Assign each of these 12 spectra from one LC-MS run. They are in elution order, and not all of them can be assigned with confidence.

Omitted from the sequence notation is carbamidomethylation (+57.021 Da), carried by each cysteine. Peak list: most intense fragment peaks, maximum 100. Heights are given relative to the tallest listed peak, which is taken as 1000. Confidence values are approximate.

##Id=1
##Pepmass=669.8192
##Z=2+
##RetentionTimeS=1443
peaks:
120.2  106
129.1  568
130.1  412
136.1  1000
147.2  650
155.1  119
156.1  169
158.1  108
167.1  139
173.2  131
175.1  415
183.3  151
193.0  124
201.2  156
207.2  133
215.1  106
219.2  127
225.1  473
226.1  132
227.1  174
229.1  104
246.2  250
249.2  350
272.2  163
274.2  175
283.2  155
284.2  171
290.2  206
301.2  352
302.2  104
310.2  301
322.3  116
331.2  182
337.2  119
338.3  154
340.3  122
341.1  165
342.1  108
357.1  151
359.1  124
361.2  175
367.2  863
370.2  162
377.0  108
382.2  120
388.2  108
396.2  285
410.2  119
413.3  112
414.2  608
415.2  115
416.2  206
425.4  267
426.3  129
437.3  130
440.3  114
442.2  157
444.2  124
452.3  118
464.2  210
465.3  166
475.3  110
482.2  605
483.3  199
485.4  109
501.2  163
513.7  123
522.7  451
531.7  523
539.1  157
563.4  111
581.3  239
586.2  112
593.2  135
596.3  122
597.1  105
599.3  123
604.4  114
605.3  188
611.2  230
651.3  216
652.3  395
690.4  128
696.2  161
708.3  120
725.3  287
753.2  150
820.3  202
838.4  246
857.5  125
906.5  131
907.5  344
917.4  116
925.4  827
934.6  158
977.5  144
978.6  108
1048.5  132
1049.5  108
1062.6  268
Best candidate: LYHSINEN(deam)GYK, probability 0.99
Elemental formula: C60H87N15O20 | Calculated monoisotopic mass: 1337.6252 Da | Precursor mass error: -1.0 ppm | From protein: Phosphatidate phosphatase LPIN2 (LPIN2, Q92539) | Taxon: Homo sapiens | Observed mass: 1337.624 Da
Matched peaks: 147.2 y1, 310.2 y2, 367.2 y3, 482.2 y4, 611.2 y5, 725.3 y6, 838.4 y7, 925.4 y8, 1062.6 y9, 531.7 y9²⁺, 414.2 b3, 501.2 b4, 857.5 b7, 129.1 y1-H2O, 464.2 y4-H2O, 708.3 y6-NH3, 396.2 b3-H2O, 249.2 a2, 136.1 imm. Y, 415.2 b3 M+1

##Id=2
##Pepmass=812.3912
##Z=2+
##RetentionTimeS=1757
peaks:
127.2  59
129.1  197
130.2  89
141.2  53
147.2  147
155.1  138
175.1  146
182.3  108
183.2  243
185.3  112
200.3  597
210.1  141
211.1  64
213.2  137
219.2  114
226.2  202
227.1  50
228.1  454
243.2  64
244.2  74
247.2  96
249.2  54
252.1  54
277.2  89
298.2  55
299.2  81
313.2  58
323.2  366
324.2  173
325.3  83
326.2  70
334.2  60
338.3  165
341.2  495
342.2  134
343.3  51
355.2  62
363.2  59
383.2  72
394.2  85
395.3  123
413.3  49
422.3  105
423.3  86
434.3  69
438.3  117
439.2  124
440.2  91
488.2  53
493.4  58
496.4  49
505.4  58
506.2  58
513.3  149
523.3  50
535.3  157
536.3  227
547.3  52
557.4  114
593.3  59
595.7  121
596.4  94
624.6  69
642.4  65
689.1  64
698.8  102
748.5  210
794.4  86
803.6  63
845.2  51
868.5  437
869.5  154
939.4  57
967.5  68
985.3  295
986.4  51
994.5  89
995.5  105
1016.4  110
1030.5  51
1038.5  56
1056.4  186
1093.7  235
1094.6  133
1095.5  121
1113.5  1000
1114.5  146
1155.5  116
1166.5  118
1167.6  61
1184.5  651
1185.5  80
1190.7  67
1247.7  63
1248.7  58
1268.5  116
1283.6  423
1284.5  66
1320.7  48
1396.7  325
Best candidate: unidentified
Observed mass: 1622.768 Da

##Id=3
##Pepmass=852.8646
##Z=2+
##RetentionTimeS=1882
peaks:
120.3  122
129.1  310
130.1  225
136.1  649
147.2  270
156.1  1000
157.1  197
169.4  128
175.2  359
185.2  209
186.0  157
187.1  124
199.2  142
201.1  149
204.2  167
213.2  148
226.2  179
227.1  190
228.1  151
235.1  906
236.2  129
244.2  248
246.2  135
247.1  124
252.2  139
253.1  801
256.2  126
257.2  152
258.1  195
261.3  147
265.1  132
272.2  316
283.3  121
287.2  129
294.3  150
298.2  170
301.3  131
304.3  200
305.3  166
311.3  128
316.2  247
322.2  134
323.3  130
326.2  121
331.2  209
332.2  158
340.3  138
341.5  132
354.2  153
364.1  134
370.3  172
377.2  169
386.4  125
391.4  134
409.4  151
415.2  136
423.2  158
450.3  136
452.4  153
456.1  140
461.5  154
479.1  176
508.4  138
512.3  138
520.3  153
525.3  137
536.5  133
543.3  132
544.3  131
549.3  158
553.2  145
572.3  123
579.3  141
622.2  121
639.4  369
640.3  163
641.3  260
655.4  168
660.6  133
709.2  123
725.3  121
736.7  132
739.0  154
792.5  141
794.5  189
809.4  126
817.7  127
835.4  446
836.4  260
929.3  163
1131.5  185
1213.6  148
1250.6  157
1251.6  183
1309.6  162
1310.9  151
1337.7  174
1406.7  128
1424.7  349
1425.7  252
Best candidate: GRENYSSYSSFSSPH, probability 0.99
Elemental formula: C73H101N21O27 | Calculated monoisotopic mass: 1703.7176 Da | Precursor mass error: -1.7 ppm | From protein: DBIRD complex subunit ZNF326 (ZNF326, Q5BKZ1) | Taxon: Homo sapiens | Observed mass: 1703.715 Da | Peptide ends: one end was not made by the enzyme
Matched peaks: 156.1 y1, 253.1 y2, 340.3 y3, 543.3 y10²⁺, 794.5 b7, 1131.5 b10, 235.1 y2-H2O, 322.2 y3-H2O, 326.2 b3-NH3, 120.3 imm. F, 136.1 imm. Y

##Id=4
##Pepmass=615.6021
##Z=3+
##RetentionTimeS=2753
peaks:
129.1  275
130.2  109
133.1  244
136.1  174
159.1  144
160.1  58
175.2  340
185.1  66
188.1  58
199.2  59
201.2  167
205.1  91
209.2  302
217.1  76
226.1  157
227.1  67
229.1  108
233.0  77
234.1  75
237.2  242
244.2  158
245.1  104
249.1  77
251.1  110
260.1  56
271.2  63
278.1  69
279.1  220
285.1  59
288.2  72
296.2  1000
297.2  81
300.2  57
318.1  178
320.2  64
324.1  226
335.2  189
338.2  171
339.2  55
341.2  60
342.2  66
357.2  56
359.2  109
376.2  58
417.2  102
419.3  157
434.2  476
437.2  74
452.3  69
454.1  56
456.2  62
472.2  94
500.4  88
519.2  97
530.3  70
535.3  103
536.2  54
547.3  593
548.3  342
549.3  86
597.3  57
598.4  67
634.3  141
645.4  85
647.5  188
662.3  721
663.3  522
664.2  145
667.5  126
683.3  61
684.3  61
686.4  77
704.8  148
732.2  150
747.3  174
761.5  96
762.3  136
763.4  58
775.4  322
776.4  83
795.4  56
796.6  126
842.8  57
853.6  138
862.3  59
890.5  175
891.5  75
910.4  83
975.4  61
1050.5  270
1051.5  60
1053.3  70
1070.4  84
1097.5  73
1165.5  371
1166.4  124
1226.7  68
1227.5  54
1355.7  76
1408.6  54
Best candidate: CYIDKDCDLDIVCR, probability 0.99
Elemental formula: C75H121N21O27S3 | Calculated monoisotopic mass: 1843.7903 Da | Precursor mass error: -3.2 ppm | From protein: Aldehyde dehydrogenase family 3 member A2 (ALDH3A2, P51648) | Taxon: Homo sapiens | Observed mass: 1843.784 Da | Peptide ends: one end was not made by the enzyme
Matched peaks: 175.2 y1, 335.2 y2, 434.2 y3, 547.3 y4, 662.3 y5, 775.4 y6, 890.5 y7, 1050.5 y8, 1165.5 y9, 647.5 y10²⁺, 1408.6 y11, 704.8 y11²⁺, 761.5 y12²⁺, 842.8 y13²⁺, 324.1 b2, 437.2 b3, 795.4 b6, 1070.4 b8, 318.1 y2-NH3, 417.2 y3-NH3, 530.3 y4-NH3, 645.4 y5-NH3, 133.1 a1, 296.2 a2, 747.3 b12-NH3²⁺ or b12-H2O²⁺, 136.1 imm. Y, 776.4 y6 M+1, 891.5 y7 M+1, 1051.5 y8 M+1, 1166.4 y9 M+1

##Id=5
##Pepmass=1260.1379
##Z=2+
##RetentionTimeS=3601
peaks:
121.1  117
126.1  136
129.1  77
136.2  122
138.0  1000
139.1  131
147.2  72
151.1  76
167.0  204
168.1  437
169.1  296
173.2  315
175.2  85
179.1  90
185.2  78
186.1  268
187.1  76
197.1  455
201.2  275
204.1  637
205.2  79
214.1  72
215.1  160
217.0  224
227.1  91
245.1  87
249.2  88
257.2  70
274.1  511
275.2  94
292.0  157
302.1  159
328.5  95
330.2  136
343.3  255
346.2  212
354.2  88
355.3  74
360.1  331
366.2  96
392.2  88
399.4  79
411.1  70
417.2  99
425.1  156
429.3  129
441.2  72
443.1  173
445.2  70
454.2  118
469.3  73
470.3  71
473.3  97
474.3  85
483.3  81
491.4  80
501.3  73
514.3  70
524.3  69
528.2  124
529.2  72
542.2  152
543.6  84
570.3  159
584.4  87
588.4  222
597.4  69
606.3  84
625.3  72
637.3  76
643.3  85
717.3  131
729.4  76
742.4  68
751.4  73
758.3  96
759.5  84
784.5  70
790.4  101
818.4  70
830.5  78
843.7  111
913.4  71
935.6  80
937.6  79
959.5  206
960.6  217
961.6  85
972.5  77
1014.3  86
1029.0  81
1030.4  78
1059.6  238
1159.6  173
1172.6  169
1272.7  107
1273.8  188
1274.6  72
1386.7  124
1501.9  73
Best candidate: TVTDEPVYIDLTLSENKEEPVK, probability 0.99
Elemental formula: C111H179N25O41 | Calculated monoisotopic mass: 2518.2690 Da | Precursor mass error: -3.1 ppm | From protein: WD repeat-containing protein 43 (WDR43, Q15061) | Taxon: Homo sapiens | Observed mass: 2518.261 Da | Peptide ends: one end was not made by the enzyme
Matched peaks: 147.2 y1, 343.3 y3, 729.4 y6, 843.7 y7, 972.5 y8, 1059.6 y9, 1172.6 y10, 1273.8 y11, 637.3 y11²⁺, 1386.7 y12, 1501.9 y13, 751.4 y13²⁺, 201.2 b2, 302.1 b3, 417.2 b4, 643.3 b6, 742.4 b7, 129.1 y1-H2O, 584.4 y5-NH3, 528.2 b5-H2O, 625.3 b6-H2O, 173.2 a2, 274.1 a3, 136.2 imm. Y, 1274.6 y11 M+1

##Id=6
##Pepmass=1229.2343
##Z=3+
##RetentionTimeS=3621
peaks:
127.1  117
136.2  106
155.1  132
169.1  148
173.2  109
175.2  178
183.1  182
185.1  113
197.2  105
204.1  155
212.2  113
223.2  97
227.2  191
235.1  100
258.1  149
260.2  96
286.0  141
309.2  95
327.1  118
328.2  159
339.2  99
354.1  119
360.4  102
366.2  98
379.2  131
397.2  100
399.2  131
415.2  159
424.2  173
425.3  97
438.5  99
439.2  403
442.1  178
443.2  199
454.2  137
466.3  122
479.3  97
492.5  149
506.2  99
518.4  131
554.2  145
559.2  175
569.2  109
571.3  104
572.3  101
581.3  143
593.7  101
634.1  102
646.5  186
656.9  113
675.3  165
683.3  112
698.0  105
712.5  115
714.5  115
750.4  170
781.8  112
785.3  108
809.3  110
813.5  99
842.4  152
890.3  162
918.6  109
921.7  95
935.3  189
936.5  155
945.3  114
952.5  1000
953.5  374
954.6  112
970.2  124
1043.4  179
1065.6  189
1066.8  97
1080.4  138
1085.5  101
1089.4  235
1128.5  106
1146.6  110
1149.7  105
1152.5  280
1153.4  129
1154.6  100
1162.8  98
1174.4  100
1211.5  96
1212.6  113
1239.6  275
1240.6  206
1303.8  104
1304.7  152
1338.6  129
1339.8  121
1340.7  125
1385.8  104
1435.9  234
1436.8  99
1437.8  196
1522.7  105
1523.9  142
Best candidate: EAGSDFGPETSPVLHLDHSADSPVSSLPTAEDTYR isolated at M+1, probability 0.99
Elemental formula: C158H238N42O60 | Calculated monoisotopic mass: 3683.6863 Da | From protein: Protein TANC1 (TANC1, Q9C0D5) | Taxon: Homo sapiens | Observed mass: 3684.681 Da (M+1 peak)
Matched peaks: 175.2 y1, 439.2 y3, 554.2 y4, 683.3 y5, 952.5 y8, 1065.6 y9, 1152.5 y10, 1239.6 y11, 1338.6 y12, 1435.9 y13, 1522.7 y14, 1149.7 y21²⁺, 258.1 b3, 890.3 b9, 183.1 b2-H2O, 327.1 b4-H2O, 173.2 a2 or b4²⁺, 136.2 imm. Y, 953.5 y8 M+1, 1153.4 y10 M+1, 1240.6 y11 M+1, 1339.8 y12 M+1, 1436.8 y13 M+1

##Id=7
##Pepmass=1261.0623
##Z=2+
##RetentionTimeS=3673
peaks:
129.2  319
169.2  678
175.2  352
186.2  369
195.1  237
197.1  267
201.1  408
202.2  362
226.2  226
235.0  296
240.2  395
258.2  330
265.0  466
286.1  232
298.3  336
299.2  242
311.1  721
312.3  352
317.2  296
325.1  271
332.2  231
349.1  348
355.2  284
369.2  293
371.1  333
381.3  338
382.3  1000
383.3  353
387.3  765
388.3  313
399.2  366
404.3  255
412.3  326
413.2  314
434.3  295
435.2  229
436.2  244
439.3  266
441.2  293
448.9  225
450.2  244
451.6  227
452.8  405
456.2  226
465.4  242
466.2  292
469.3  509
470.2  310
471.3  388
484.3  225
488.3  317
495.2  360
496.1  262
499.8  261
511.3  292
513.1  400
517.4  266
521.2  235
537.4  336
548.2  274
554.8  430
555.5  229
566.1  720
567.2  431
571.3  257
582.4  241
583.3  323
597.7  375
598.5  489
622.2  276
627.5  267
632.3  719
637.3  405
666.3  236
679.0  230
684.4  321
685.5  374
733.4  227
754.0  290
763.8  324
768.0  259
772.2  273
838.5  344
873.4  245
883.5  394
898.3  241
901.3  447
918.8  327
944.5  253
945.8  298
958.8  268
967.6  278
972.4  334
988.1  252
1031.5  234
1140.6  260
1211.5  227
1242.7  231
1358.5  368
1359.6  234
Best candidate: EKEPAEGNESSEAPSPVNAMNSFV isolated at M+1, probability 0.90
Elemental formula: C105H162N28O42S | Calculated monoisotopic mass: 2519.1122 Da | From protein: Neuronal cell adhesion molecule (NRCAM, Q92823) | Taxon: Homo sapiens | Observed mass: 2520.110 Da (M+1 peak)
Matched peaks: 265.0 y2, 258.2 b2, 387.3 b3, 484.3 b4, 684.4 b6, 1358.5 b13, 369.2 b3-H2O, 666.3 b6-H2O, 1140.6 b11-H2O, 456.2 a4, 466.2 y4 or b4-H2O, 1359.6 b13 M+1

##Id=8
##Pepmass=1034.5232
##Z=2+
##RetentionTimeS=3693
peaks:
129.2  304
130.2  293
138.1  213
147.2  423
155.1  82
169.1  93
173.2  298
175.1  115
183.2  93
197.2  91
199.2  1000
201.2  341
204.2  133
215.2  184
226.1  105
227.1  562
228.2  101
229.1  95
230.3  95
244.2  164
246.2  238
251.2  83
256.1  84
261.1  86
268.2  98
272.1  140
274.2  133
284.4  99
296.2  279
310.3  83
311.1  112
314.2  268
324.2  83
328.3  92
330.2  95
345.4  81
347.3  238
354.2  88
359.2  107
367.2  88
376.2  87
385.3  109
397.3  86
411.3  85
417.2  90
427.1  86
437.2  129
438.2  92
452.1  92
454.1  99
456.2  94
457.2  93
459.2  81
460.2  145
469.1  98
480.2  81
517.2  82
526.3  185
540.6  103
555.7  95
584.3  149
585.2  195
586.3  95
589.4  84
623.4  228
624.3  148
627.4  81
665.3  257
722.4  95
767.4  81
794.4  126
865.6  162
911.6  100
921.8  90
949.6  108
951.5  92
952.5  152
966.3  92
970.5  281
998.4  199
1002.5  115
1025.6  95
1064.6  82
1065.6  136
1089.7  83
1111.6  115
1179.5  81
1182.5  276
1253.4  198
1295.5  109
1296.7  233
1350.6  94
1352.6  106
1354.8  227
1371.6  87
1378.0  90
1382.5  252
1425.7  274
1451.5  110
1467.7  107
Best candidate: none found
Observed mass: 2067.032 Da

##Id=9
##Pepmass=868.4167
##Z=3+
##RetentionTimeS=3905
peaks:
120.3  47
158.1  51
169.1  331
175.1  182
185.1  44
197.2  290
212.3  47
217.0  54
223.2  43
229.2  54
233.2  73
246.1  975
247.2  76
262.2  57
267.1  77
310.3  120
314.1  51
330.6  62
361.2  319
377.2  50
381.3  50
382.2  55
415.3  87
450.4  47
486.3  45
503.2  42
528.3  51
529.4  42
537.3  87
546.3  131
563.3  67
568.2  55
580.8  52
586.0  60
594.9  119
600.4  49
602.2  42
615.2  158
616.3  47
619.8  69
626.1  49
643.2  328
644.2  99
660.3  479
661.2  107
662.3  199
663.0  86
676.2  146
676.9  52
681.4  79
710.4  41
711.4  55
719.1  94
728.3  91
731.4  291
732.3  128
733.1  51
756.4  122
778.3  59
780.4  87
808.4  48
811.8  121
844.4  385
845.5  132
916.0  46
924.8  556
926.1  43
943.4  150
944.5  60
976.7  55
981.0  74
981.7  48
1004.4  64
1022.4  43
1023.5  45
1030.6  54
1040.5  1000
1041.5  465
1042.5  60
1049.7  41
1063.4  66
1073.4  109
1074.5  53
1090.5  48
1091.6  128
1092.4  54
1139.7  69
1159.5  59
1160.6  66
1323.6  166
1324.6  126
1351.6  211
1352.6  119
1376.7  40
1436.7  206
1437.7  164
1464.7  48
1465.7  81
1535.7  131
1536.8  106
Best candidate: FNDEHIPESPYLVPVIAPSDDAR + a sodium ion in place of a proton (+21.982 Da) (site open), probability 0.90
From protein: Filamin-B (FLNB, O75369) | Taxon: Homo sapiens | Observed mass: 2602.228 Da
Matched peaks: 175.1 y1, 246.1 y2, 361.2 y3, 563.3 y5, 660.3 y6, 731.4 y7, 844.4 y8, 943.4 y9, 1040.5 y10, 1139.7 y11, 924.8 y17²⁺, 981.0 y18²⁺, 1049.7 y19²⁺, 262.2 b2, 377.2 b3, 643.2 b5, 756.4 b6, 1004.4 b8, 1091.6 b9, 594.9 b10²⁺, 1351.6 b11, 676.2 b11²⁺, 1464.7 b12, 158.1 y1-NH3, 229.2 y2-NH3, 1023.5 y10-NH3, 1073.4 b9-H2O, 615.2 a5, 728.3 a6, 1063.4 a9, 546.3 b9²⁺ or y5-NH3, 644.2 b5 M+1, 661.2 y6 M+1, 732.3 y7 M+1, 845.5 y8 M+1, 944.5 y9 M+1, 1041.5 y10 M+1, 1092.4 b9 M+1, 1352.6 b11 M+1

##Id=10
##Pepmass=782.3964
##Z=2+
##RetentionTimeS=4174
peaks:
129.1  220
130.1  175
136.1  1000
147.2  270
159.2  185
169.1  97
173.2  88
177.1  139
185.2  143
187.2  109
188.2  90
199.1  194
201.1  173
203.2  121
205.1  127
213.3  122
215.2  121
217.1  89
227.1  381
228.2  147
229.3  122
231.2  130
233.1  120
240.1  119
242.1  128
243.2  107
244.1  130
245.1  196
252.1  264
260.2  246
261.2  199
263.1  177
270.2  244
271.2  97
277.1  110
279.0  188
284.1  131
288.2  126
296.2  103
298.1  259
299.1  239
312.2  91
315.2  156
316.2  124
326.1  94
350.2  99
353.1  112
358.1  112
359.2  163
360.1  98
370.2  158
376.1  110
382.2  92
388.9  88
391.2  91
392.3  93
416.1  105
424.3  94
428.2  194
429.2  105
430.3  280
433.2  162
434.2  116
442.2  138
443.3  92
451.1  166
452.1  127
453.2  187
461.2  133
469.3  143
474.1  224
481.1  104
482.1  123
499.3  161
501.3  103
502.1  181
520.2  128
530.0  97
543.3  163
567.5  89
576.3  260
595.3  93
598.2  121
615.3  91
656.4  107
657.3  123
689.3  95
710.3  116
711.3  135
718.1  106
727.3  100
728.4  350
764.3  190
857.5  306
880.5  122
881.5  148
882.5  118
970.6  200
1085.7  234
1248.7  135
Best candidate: EN(deam)AYDLEANLAVLK, probability 0.90
Elemental formula: C69H110N16O25 | Calculated monoisotopic mass: 1562.7828 Da | Precursor mass error: -2.9 ppm | From protein: Eukaryotic translation initiation factor 3 subunit K (EIF3K, Q9UBQ5) | Taxon: Homo sapiens | Observed mass: 1562.778 Da
Matched peaks: 147.2 y1, 260.2 y2, 359.2 y3, 430.3 y4, 543.3 y5, 728.4 y7, 857.5 y8, 970.6 y9, 1085.7 y10, 1248.7 y11, 245.1 b2, 129.1 y1-H2O, 242.1 y2-H2O, 227.1 b2-H2O, 298.1 b3-H2O, 461.2 b4-H2O, 689.3 b6-H2O, 217.1 a2, 451.1 a4, 136.1 imm. Y

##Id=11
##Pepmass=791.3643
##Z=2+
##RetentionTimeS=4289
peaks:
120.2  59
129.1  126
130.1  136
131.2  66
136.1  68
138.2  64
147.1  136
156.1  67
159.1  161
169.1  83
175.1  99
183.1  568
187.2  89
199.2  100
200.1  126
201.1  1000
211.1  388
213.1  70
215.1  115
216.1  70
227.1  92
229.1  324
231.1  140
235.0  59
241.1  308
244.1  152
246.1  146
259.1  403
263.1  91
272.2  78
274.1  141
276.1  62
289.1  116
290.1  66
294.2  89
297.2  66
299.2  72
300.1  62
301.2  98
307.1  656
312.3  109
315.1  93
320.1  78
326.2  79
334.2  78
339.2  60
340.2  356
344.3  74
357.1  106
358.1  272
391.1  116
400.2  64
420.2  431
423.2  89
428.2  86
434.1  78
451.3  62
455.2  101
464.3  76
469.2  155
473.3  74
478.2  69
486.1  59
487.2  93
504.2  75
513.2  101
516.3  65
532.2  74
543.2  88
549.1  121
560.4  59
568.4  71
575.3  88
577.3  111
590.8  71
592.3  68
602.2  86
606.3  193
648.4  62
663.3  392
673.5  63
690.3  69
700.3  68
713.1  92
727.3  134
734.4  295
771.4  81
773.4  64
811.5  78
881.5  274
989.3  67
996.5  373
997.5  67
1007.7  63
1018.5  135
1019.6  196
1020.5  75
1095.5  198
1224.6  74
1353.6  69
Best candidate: EVEEVDFAGWLCK, probability 0.99
Elemental formula: C71H104N16O23S | Calculated monoisotopic mass: 1580.7181 Da | Precursor mass error: -2.6 ppm | From protein: Dual specificity mitogen-activated protein kinase kinase 2 (MAP2K2, P36507) | Taxon: Homo sapiens | Observed mass: 1580.714 Da | Peptide ends: one end was not made by the enzyme
Matched peaks: 147.1 y1, 307.1 y2, 420.2 y3, 606.3 y4, 663.3 y5, 734.4 y6, 881.5 y7, 996.5 y8, 1095.5 y9, 1224.6 y10, 1353.6 y11, 727.3 y12²⁺, 229.1 b2, 358.1 b3, 487.2 b4, 129.1 y1-H2O, 130.1 y1-NH3, 289.1 y2-H2O, 211.1 b2-H2O, 340.2 b3-H2O, 469.2 b4-H2O, 568.4 b5-H2O, 201.1 a2, 159.1 imm. W, 997.5 y8 M+1

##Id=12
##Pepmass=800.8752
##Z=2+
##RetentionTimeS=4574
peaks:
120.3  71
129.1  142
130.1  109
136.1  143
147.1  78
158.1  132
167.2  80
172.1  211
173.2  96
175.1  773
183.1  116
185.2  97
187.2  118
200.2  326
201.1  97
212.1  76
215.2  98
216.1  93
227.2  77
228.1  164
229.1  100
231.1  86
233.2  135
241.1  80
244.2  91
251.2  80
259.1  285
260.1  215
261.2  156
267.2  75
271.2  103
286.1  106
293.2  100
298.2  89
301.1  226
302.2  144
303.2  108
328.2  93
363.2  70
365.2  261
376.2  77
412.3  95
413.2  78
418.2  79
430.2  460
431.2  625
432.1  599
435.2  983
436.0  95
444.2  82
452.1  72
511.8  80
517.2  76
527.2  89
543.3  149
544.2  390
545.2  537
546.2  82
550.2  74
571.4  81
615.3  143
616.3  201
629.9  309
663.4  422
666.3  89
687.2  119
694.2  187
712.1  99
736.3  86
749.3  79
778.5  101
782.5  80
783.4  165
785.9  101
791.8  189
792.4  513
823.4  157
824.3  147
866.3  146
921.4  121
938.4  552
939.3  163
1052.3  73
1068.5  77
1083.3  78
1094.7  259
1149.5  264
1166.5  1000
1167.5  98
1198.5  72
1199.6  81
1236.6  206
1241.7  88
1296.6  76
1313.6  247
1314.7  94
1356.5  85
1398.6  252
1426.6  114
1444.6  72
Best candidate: NLDSLEEDLDFLR and a sodium ion in place of a proton (+21.982 Da), position not fixed by the fragments, probability 0.90
From protein: Prefoldin subunit 3 (VBP1, P61758) | Taxon: Homo sapiens | Observed mass: 1599.736 Da
Matched peaks: 175.1 y1, 435.2 y3, 550.2 y4, 663.4 y5, 778.5 y6, 1236.6 y10, 228.1 b2, 365.2 b3, 452.1 b4, 694.2 b6, 823.4 b7, 938.4 b8, 1166.5 b10, 1313.6 b11, 1426.6 b12, 158.1 y1-NH3, 271.2 y2-NH3, 418.2 y3-NH3, 921.4 b8-NH3, 1296.6 b11-NH3, 200.2 a2, 666.3 a6, 1149.5 y9 or b10-NH3, 791.8 p-H2O²⁺, 120.3 imm. F, 436.0 y3 M+1, 939.3 b8 M+1, 1167.5 b10 M+1, 1314.7 b11 M+1

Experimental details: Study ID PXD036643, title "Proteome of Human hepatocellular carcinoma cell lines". Sample: Homo sapiens. Cells lysed in T-PER with sonication, FASP trypsin digestion, high-pH reversed-phase tip fractionation into six fractions; nanoLC C18 80-min gradient on Orbitrap Fusion Lumos, DDA with HCD and ion-trap MS2. Experimental condition: run type: fraction series; strain: HCCLM3; material: cultured cells; health: hepatocellular carcinoma; medium: DMEM with 10% fetal bovine serum; extract: whole-cell lysate tryptic peptides, high-pH reversed-phase fractionated; fraction: 3. Digestion was done with trypsin. How were the ions fragmented? By HCD. Fragment m/z values are accurate only to about 0.5.